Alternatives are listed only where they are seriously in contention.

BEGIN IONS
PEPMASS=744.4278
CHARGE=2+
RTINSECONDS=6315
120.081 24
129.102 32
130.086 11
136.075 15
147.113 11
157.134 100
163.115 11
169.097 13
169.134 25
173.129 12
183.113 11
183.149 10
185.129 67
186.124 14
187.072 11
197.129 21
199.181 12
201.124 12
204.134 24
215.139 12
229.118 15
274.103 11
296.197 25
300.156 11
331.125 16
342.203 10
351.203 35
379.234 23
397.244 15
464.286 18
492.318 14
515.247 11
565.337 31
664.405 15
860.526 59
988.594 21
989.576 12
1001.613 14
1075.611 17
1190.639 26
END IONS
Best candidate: ALVESGAPVVTIFGK
Reliability: 99%
Modifications: none
Formula: C69H114N16O20
Share of listed intensity explained: 78%
Bonds covered: 10 of 14
Fragment ions: [(147.113, "y1"), (204.134, "y2"), (351.203, "y3"), (464.286, "y4"), (565.337, "y5"), (664.405, "y6"), (860.526, "y8"), (988.594, "y10"), (1075.611, "y11"), (185.129, "b2"), (129.102, "y1-H2O"), (130.086, "y1-NH3"), (186.124, "y2-H2O"), (157.134, "a2"), (169.097, "int AP"), (169.134, "int PV-CO"), (173.129, "int VT-CO"), (183.113, "int VT-H2O"), (197.129, "int PV"), (201.124, "int VT"), (215.139, "int TI"), (229.118, "int VE"), (274.103, "int ESG"), (296.197, "int PVV"), (342.203, "int LVE"), (397.244, "int PVVT"), (120.081, "Imm-F")]

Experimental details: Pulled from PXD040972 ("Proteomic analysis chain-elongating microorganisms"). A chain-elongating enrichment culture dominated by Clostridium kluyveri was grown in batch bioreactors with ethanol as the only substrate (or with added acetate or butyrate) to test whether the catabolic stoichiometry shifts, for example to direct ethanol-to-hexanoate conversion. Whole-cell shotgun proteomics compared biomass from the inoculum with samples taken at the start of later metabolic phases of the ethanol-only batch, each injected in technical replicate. The sample: organism: Clostridium kluyveri-dominated enrichment culture; material: cell pellet; medium: mineral medium. For digestion, trypsin was used. Recorded with HCD fragmentation (instrument: Q Exactive).